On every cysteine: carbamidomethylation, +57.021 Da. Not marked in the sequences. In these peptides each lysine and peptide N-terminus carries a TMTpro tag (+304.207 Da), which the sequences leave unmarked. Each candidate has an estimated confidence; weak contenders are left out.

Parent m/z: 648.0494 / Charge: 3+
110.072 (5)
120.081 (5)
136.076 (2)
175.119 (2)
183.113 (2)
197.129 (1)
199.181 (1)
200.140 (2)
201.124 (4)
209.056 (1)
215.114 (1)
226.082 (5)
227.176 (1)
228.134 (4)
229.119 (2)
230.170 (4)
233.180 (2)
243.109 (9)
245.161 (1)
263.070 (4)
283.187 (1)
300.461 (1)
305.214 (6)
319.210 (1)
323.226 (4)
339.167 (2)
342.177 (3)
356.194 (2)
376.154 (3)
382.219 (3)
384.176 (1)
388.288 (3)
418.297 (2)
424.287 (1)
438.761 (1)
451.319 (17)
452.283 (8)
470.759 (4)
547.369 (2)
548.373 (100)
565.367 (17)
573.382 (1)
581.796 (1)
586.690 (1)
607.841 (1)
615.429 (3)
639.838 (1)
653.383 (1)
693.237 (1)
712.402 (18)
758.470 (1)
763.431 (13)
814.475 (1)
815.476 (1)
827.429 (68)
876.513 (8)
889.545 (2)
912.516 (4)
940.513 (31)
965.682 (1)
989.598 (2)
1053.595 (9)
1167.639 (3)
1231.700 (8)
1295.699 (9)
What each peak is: immonium F (120.081) | int VP (197.129) | int LI-CO (199.181) | int IN-CO (200.140) | int DL-CO (201.124) | int NQ-CO (215.114) | int LI (227.176) | int IN (228.134) | int DL (229.119) | int NQ (243.109) | int M[+15.9949]D (263.070) | whole tag (305.214) | int NQV (342.177) | int INQ (356.194) | int LM[+15.9949]D (376.154) | a1 (424.287) | y1 (451.319) | b1 (452.283) | y2 (548.373) | b2 (565.367) | b3 (712.402) | y4-NH3 (758.470) | b4-CH4SO (763.431) | b4 (827.429) | b5-CH4SO (876.513) | y5 (889.545) | a5 (912.516) | b5 (940.513) | b6-CH4SO (989.598) | b6 (1053.595) | b7 (1167.639) | b8-CH4SO (1231.700) | b8 (1295.699)
Assignment: FLM[+15.9949]DLINQVPK (prob. 0.99)
Formula: C77[13C]14H150N16[15N]4O23S
Calculated monoisotopic mass: 1941.1255 Da
Share of listed intensity explained: 85%
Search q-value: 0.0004
Protein: Eukaryotic translation initiation factor 3 subunit F (EIF3F, A0A9F2WH45)
Residues: 279-289
Protein's organism: Python bivittatus
Neutral mass: 1941.126 Da
Order taken from the database: none

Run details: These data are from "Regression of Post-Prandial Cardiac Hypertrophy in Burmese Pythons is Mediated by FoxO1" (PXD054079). Sample species: Python bivittatus. Recorded for this sample: material: heart ventricle tissue; mixed: pooled feeding timepoints (TMT multiplex). The protease here was trypsin. The mass spectrometer was Q Exactive HF-X. Fragment peaks have been charge-reduced to 1+ wherever their charge could be determined.